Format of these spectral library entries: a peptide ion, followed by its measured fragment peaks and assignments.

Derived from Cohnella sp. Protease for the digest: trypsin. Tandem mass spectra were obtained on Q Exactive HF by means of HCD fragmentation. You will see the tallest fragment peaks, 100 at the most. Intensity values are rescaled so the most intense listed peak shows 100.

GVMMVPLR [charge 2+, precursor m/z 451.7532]
100.31 2
102.06 4
104.05 64 M immonium
110.07 10
112.09 4 R-NH3 immonium
114.09 22
115.02 3
115.92 2
120.08 15
125.11 2
126.05 3
128.11 19
129.09 3
129.10 100 a2
130.09 6
136.08 6
139.12 6
142.12 6
143.12 5
147.11 9
152.11 4
157.10 29 b2
158.09 3 y1-NH3
167.12 7
169.13 5 int. VP-CO
171.11 3
173.13 4
175.12 41 y1
178.05 6
183.11 2
183.15 5 int. PL-CO
185.13 10
185.17 3
187.09 13
187.14 17
195.11 12
197.13 6 int. VP
199.18 2
201.12 8
203.12 5
210.03 5
211.14 5 int. PL
213.12 9
215.14 10
218.15 2
229.66 2
235.09 15 int. MM-CO
243.12 11
255.15 3
263.09 25 int. MM
272.17 4
288.14 23 b3
288.20 2 y2
294.18 3
296.16 4
303.49 5
303.53 14
322.19 2
330.17 4
343.18 3
345.22 6
345.86 2
349.22 2
349.70 4
362.16 4 int. VMM
368.23 13 y3-NH3
373.85 5
375.23 2
385.26 65 y3
401.29 3
419.18 4 b4
424.75 4
442.74 7 precursor-H2O++
446.27 2
458.31 12
459.31 8
472.29 15
484.32 56 y4
516.32 2
530.33 4
559.35 4
571.36 8
572.39 7
615.36 80 y5
645.36 7
672.40 29
674.39 5
686.42 8
687.42 30
705.38 2
743.44 7
746.41 79 y6
787.46 4
788.47 16
Confidence: secure